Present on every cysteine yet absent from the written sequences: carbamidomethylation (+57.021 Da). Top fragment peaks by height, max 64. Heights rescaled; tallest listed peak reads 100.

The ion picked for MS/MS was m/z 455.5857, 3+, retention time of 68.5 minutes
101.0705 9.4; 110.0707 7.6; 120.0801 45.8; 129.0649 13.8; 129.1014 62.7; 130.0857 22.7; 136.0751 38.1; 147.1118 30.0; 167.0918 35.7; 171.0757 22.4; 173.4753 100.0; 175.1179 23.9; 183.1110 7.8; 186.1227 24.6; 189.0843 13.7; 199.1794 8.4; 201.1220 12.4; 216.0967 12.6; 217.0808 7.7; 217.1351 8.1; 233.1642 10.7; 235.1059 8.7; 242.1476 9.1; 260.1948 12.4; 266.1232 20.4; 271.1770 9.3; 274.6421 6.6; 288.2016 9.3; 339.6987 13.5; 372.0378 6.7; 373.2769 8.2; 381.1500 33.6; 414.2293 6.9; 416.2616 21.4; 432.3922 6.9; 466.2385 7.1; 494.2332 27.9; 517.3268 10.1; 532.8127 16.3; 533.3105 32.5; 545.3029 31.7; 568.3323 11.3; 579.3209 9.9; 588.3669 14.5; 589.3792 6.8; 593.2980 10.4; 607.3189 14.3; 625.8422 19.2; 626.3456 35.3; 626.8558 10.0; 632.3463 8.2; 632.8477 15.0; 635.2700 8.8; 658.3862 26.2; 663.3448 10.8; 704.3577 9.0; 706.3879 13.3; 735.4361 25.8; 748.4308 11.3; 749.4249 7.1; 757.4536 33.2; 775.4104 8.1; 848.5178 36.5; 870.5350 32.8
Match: TDDGKLFSQLLK [tentative]; alternatively TDDGKLFSQLIK [tentative]
Measured neutral mass: 1363.735 Da
What each peak is under the best match: 129.1014 y1-H2O | 120.0801 imm F | 848.5178 y7 | 147.1118 y1 | 735.4361 y6 | 130.0857 y1-NH3 | 588.3669 y5 | 189.0843 a2 | 260.1948 y2 | 101.0705 imm Q | 373.2769 y3 | 632.3463 y11++ | 217.0808 b2

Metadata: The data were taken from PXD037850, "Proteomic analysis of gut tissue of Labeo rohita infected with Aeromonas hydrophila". Taxon: Labeo rohita. Sample conditions: material: intestine tissue; treatment: vehicle (PBS injection); time: 48 hours post infection. The proteins had been digested by trypsin. Instrument: Orbitrap Fusion, HCD.